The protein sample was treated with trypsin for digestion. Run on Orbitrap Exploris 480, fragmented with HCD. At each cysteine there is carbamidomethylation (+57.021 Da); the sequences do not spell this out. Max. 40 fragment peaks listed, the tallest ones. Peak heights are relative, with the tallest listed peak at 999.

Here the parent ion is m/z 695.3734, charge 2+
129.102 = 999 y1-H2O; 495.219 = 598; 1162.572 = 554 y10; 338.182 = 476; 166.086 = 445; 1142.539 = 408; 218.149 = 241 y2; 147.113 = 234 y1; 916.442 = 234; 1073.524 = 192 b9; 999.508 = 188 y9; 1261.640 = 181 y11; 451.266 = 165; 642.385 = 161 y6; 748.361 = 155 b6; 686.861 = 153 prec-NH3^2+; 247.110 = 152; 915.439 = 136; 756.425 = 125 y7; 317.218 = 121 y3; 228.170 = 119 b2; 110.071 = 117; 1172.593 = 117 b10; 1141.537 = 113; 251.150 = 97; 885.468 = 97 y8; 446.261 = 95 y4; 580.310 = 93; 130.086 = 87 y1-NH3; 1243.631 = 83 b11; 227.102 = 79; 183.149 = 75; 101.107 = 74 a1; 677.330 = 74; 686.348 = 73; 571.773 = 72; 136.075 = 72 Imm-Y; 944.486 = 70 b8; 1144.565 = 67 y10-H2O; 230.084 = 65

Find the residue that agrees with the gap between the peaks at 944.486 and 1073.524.
The residue mass of glutamate (E) is 129.043, which matches the gap of 129.038.

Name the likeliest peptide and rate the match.
1. KVYNENPVEVAK, probability 0.99

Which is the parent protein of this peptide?
1-(5-phosphoribosyl)-5-[(5-phosphoribosylamino)methylideneamino] imidazole-4-carboxamide isomerase (hisA, Q8A7Z5, Bacteroides thetaiotaomicron), residues 27 to 38 (not unique: other genes encoding it, 2).

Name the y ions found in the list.
y1, y2, y3, y4, y6, y7, y8, y9, y10 and y11.